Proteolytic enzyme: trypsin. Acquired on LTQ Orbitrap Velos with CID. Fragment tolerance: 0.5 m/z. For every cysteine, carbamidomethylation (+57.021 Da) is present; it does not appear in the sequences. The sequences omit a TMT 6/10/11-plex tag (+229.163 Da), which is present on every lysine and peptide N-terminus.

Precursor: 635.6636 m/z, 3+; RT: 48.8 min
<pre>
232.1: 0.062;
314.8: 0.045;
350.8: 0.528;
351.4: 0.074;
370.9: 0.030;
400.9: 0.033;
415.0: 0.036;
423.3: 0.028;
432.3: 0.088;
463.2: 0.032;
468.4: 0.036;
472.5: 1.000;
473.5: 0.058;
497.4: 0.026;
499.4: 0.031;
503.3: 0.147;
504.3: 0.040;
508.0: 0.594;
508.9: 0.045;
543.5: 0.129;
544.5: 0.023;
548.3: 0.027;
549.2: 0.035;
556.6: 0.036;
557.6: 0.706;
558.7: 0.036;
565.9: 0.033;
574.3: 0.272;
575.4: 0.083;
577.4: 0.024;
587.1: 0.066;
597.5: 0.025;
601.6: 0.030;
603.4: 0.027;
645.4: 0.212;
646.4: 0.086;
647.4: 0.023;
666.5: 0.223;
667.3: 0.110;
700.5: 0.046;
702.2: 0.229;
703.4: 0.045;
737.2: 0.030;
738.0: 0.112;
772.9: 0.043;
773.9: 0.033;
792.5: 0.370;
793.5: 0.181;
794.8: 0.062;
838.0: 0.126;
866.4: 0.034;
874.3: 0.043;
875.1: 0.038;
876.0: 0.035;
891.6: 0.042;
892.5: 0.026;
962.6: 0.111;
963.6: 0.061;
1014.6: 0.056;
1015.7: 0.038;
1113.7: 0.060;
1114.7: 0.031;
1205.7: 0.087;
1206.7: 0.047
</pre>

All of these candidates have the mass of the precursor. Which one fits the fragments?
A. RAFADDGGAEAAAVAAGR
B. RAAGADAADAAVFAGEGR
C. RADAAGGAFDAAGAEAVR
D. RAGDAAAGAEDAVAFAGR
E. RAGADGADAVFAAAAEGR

Answer E: RAGADGADAVFAAAAEGR. In terms of matched b and y ions, the counts are 8 for A, 3 for B, 4 for C, 9 for D and 23 for E.

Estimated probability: 0.99
Explained peaks: 472.5 (b8 2+); 557.6 (b10 2+); 508.0 (b9 2+); 350.8 (b5 2+); 792.5 (y8); 574.3 (y6); 702.2 (b13 2+); 666.5 (b12 2+); 645.4 (y7); 793.5 (y8 iso1); 503.3 (y5); 962.6 (y10); 432.3 (y4); 1205.7 (y13); 646.4 (y7 iso1); 575.4 (y6 iso1); 232.1 (y2); 963.6 (y10 iso1); 1113.7 (b10); 1014.6 (b9); 1206.7 (y13 iso1); 700.5 (b5); 772.9 (b15 2+); 891.6 (y9); 504.3 (y5 iso1); 1015.7 (b9 iso1); 1114.7 (b10 iso1); 603.4 (y13 2+); 497.4 (b3-NH3); 892.5 (y9 iso1)